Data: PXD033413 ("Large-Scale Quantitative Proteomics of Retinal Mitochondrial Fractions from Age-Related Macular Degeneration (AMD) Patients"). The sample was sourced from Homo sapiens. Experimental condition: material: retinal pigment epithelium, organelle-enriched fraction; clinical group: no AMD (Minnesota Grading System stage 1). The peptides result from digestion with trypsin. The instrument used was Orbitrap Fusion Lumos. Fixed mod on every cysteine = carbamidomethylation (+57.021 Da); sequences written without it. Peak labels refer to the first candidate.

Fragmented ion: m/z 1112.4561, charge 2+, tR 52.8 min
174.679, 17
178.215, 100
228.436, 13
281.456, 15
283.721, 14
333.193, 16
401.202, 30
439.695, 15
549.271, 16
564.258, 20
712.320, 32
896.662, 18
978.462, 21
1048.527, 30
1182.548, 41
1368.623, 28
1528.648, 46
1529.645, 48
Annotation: 978.462 y9, 1182.548 y11, 1368.623 y13, 1528.648 y14, 1529.645 y14 isotope
Call: GSYECVCADGFTSMSDRPGK
ID confidence: 0.60